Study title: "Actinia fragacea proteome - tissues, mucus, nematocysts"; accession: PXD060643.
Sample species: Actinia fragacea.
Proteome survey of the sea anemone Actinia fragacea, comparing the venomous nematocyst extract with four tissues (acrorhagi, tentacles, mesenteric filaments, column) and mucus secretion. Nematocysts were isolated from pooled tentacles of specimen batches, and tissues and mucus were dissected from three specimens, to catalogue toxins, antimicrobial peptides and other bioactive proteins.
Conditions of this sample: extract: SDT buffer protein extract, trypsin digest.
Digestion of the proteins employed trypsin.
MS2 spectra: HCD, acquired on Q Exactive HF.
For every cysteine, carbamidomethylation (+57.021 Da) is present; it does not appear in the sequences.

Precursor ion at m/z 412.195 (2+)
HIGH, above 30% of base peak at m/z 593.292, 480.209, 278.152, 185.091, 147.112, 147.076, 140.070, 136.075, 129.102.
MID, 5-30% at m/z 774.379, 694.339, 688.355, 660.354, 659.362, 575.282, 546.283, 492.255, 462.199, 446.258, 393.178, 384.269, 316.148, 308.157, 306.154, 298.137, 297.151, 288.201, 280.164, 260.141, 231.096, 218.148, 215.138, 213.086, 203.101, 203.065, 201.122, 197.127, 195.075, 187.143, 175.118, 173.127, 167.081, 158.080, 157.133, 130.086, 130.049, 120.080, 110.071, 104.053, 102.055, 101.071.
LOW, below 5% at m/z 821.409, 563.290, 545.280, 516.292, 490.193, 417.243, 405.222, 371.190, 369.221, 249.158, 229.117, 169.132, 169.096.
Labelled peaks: y1 +K = 147.112; y2 +M = 278.152; y3 +D = 393.178; y4 +S = 480.209; y5 +L = 593.292; y5++ = 297.151; y6 +T = 694.339; b2 +ET = 231.096; y1-H2O = 129.102; y1-NH3 = 130.086; y2-H2O = 260.141; y4-H2O = 462.199; y5-H2O = 575.282; b2-H2O = 213.086; a1 = 102.055; a2 = 203.101; internal LS-CO = 173.127; internal TL-CO = 187.143; internal TL-H2O = 197.127; internal LS = 201.122; internal SD = 203.065; internal TL = 215.138; internal LSD-H2O = 298.137; internal LSD = 316.148; M immonium = 104.053
Assignment: ETLSDMK (prob. 0.99)
Modified residues: none
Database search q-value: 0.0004
Protein match: Rootletin-like isoform X1 (LOC116290534, A0A6P8HCS5)
Neutral mass: 822.375 Da
Peptide ends: one end was not made by the enzyme
Stretches of unproven order: none